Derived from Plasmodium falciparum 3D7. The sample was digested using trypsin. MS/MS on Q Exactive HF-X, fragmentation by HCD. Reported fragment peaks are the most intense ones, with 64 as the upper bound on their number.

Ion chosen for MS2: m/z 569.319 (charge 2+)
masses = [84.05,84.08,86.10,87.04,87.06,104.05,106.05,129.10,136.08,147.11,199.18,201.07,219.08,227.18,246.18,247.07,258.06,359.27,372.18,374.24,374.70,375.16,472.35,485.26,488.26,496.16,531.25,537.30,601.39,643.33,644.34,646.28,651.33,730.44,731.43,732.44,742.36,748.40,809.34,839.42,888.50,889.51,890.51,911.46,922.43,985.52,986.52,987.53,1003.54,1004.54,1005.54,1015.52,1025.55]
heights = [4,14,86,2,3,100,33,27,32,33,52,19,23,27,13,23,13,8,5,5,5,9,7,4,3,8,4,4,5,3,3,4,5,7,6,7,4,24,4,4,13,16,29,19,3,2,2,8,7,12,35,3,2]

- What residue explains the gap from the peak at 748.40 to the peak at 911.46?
  They sit 163.06 apart, and that matches tyrosine (Y) (residue mass 163.06).

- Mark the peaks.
  84.08  imm K-NH3
86.10  imm L/I
87.06  imm N
129.10  y(1)-H2O
136.08  imm Y
147.11  y(1)
199.18  a(2)
227.18  b(2)
374.24  y(3)
374.70  y(6)++
375.16  YPN internal
537.30  y(4)
748.40  y(6)
911.46  y(7)

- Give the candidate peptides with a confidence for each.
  {"IIYPNYLNK": "firm, 99%"}

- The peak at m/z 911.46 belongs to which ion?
  m/z 911.46 corresponds to y(7), i.e. the last 7 residues (YPNYLNK), charge 1+.

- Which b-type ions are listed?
  b2.

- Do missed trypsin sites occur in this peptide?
  None were missed.